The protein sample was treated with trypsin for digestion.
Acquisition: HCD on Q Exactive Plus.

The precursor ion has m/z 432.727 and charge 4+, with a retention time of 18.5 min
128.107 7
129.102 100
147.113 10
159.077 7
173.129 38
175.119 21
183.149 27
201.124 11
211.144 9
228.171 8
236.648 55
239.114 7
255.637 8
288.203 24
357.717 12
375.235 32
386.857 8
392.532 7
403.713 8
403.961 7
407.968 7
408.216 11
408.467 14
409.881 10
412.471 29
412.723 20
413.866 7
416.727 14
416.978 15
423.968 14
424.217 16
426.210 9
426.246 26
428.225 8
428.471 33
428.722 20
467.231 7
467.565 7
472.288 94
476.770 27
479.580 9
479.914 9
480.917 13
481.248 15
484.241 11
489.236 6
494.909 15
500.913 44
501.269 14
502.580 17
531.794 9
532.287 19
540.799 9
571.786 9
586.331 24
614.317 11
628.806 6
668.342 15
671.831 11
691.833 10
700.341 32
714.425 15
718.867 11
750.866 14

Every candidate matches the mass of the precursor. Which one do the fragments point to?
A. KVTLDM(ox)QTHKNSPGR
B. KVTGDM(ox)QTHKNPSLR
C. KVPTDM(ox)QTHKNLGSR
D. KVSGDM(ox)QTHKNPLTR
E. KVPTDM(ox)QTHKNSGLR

KVTGDM(ox)QTHKNPSLR, listed as B. Counting the matched b and y ions gives 6 for A, 22 for B, 4 for C, 4 for D and 5 for E.

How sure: 99%
Explained peaks:
175.12  y1
288.20  y2
375.24  y3
472.29  y4
236.65  y4^2+
586.33  y5
714.43  y6
357.72  y6^2+
426.25  y7^2+
476.77  y8^2+
540.80  y9^2+
614.32  y10^2+
409.88  y10^3+
671.83  y11^2+
700.34  y12^2+
467.23  y12^3+
750.87  y13^2+
500.91  y13^3+
228.17  b2
501.27  b5
571.79  b10^2+
628.81  b11^2+
531.79  y9-H2O^2+
532.29  y9-NH3^2+
668.34  y12-CH4SO^2+
691.83  y12-NH3^2+
718.87  y13-CH4SO^2+
211.14  b2-NH3
484.24  b5-NH3
416.73  parent-CH4SO^4+
428.23  parent-H2O^4+
428.47  parent-NH3^4+
159.08  internal TG
173.13  internal VT-CO
201.12  internal VT
239.11  internal TH
416.98  parent-CH4SO^4+ M+1
428.72  parent-NH3^4+ M+1
467.57  y12^3+ M+1